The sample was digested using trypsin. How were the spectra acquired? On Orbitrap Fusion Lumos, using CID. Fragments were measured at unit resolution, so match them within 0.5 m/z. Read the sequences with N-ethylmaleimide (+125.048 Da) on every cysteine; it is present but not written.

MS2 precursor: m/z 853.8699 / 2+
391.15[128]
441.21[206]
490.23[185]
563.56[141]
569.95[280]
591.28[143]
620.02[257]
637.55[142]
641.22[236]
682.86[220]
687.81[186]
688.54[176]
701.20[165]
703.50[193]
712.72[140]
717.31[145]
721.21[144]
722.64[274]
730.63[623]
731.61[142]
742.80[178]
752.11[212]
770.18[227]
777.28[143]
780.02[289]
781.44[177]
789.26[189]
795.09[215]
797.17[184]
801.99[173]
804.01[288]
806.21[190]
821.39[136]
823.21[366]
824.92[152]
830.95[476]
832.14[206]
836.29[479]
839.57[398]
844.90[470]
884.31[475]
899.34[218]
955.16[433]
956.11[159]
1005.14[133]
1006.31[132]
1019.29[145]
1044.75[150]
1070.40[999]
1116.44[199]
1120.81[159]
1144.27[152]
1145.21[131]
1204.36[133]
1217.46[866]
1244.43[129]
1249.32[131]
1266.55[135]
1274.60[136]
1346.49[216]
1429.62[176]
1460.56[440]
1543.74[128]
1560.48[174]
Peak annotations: 441.21 [y(3) +YMK], 641.22 [y(5) +AE], 770.18 [y(6) +E], 884.31 [y(7) +N], 955.16 [y(8) +A], 1070.40 [y(9) +D], 1217.46 [y(10) +F], 1346.49 [y(11) +E], 1460.56 [y(12) +N], 730.63 [y(12)^2+], 490.23 [b(4)], 752.11 [b(6) +FD], 823.21 [b(7) +A], 1266.55 [b(11)], 1429.62 [b(12) +Y], 1560.48 [b(13) +M], 806.21 [b(7)-NH3], 844.90 [precursor-H2O^2+], 956.11 [y(8) isotope]
Assignment: FVNEFDANEAEYMK [secure]
Mods: none
Formula: C76H107N17O26S
Calculated mass: 1705.7294 Da
Precursor error: -2.4 ppm
Intensity explained: 44%
Backbone bonds with an ion: 11 of 13
Stretches of unproven order: F1-V2, A10-E11